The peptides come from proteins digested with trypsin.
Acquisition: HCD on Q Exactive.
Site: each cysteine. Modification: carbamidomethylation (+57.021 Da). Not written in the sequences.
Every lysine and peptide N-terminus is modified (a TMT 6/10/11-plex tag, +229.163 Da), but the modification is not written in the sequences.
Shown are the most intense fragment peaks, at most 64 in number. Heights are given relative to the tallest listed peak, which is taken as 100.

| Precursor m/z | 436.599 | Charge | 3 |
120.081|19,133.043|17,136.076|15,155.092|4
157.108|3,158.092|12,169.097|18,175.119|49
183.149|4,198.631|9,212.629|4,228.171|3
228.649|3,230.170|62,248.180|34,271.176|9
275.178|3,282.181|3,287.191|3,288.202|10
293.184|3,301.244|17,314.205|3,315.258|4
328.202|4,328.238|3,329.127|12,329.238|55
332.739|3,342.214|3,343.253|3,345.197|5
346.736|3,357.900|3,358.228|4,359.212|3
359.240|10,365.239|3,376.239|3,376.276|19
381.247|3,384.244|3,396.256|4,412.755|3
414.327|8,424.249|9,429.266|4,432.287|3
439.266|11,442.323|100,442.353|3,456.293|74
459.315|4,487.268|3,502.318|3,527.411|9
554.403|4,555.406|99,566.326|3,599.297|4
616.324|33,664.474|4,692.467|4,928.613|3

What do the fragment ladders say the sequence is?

The neutral mass calculated from the precursor m/z 436.599 and charge 3+ is 1306.775 Da.

Here is the y series, read from the C-terminus and starting from water plus a proton (19.018):
y1 175.119: +156.101 = R
y2 288.202: +113.083 = L/I
y3 359.240: +71.038 = A
y4 456.293: +97.053 = P
y5 616.324: +160.031 = C(+57.02)
From the final y ion to the whole peptide (MH+): 691.46 = an unresolved gap

In the b series, reading runs from the N-terminus and begins at a proton (1.007):
b1 329.238: +328.231 = V with the terminal +229.16
b2 442.323: +113.085 = L/I
b3 555.406: +113.083 = L/I
b4 692.467: +137.061 = H

matched_peptide = VLLHCPALR; calculated_mass = 1306.775 Da. The steps do not tell L from I, so the letters chosen there are not shown by the ladders.

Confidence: confident
Fragment matches: 133.043 C(cam) immonium, 157.108 y1-H2O, 158.092 y1-NH3, 169.097 int(PA), 175.119 y1, 228.649 y4++, 230.170 intact tag, 271.176 y2-NH3, 282.181 int(PAL), 288.202 y2, 301.244 a1, 329.127 int(CPA), 329.238 b1, 342.214 y3-NH3, 346.736 b4++, 359.240 y3, 414.327 a2, 439.266 y4-NH3, 442.323 b2, 456.293 y4, 527.411 a3, 555.406 b3, 599.297 y5-NH3, 616.324 y5, 664.474 a4, 692.467 b4